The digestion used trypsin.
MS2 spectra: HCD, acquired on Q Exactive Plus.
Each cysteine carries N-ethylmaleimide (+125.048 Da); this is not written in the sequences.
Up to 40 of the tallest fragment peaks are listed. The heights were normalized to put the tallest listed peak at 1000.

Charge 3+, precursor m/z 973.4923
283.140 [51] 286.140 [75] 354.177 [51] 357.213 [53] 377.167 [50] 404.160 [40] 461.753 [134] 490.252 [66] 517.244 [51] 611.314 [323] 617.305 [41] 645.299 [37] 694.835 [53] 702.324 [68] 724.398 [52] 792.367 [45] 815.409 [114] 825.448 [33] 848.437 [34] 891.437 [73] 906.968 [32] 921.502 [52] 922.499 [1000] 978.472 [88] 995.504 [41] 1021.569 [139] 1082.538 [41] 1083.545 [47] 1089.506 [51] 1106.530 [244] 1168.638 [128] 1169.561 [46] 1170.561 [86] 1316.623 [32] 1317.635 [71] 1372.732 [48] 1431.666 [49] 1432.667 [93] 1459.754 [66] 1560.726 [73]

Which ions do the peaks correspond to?
| m/z | ion |
|---|---|
| 283.14 | int. PNA |
| 354.18 | int. PNAA |
| 404.16 | b3+ |
| 461.75 | y8++ |
| 517.24 | b4+ |
| 611.31 | y5+ |
| 702.32 | b6+ |
| 724.40 | y6+ |
| 815.41 | b7+ |
| 825.45 | y7+ |
| 906.97 | y17++ |
| 922.50 | y8+ |
| 978.47 | b8+ |
| 1021.57 | y9+ |
| 1089.51 | b9-NH3+ |
| 1106.53 | b9+ |
| 1168.64 | y10+ |
| 1317.64 | b11+ |
| 1372.73 | y12+ |
| 1459.75 | y13+ |

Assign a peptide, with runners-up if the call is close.
#1 M(ox)QQLGQIYQPNAASGFFVPTLPSNQR(+10) 0.99

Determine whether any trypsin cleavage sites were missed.
None were missed.